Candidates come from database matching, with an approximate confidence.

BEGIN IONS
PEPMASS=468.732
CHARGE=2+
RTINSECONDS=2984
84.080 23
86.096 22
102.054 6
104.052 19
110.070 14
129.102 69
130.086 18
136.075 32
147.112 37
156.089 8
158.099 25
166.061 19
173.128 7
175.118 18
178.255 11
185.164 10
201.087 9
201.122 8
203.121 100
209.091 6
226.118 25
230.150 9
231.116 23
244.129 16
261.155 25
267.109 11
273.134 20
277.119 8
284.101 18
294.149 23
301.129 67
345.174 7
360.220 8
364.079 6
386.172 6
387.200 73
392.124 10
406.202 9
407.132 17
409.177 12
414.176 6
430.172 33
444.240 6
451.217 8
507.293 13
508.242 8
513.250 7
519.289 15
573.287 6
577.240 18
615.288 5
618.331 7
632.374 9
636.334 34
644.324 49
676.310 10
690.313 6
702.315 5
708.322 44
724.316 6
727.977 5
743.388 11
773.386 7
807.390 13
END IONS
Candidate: YHEFVNK
How sure: 0.99
Calculated mass: 935.4501 Da | Matched intensity: 45% | Bond coverage: 6 of 6 | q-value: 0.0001 | Residues the ladder does not order: none
Identified fragments: 84.08 -> imm K-NH3; 102.05 -> imm E; 110.07 -> imm H; 129.10 -> y1-H2O; 130.09 -> y1-NH3; 136.08 -> imm Y; 147.11 -> y1; 244.13 -> y2-NH3; 261.16 -> y2; 273.13 -> a2; 301.13 -> b2; 360.22 -> y3; 387.20 -> y6^2; 414.18 -> int(HEF); 430.17 -> b3; 507.29 -> y4; 577.24 -> b4; 618.33 -> y5-H2O; 636.33 -> y5; 676.31 -> b5; 773.39 -> y6

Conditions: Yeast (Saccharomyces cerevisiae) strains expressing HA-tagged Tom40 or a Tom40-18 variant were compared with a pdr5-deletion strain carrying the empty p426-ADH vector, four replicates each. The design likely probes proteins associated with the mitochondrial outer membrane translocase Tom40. Experimental condition: organism: Saccharomyces cerevisiae. The proteins underwent trypsin digestion. The fragments were produced by HCD.